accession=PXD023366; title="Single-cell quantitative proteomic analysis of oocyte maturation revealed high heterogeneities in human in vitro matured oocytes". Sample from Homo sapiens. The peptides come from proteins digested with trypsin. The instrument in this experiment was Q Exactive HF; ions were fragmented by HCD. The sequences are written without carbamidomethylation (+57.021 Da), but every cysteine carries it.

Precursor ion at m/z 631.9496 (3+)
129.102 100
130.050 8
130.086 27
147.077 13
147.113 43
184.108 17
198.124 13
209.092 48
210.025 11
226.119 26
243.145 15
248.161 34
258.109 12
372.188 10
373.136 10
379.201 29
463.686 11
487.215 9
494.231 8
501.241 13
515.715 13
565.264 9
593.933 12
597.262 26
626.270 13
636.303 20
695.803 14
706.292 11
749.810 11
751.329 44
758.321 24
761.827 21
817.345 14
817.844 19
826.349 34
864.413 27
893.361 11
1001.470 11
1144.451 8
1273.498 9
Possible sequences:
* NKEDQYDHLDAADMTK (prob. 99%)
Share of listed intensity explained: 82%; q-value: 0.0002; Organism: Homo sapiens
Ions assigned:
129.102,y1-H2O
130.086,y1-NH3
147.113,y1
226.119,b2-NH3
243.145,b2
248.161,y2
258.109,internal DAA
372.188,b3
373.136,internal EDQ
379.201,y3
487.215,b4
494.231,y4
501.241,y9(2+)
515.715,b8(2+)
565.264,y5
593.933,y15(3+)
597.262,b5-H2O
626.270,prec-NH3(3+)
636.303,y6
695.803,y12-NH3(2+)
749.810,b13-NH3(2+)
751.329,y7
758.321,b13(2+)
761.827,y13(2+)
817.345,y14-H2O(2+)
817.844,y14-H2O(2+) iso1
826.349,y14(2+)
864.413,y8
893.361,b7
1001.470,y9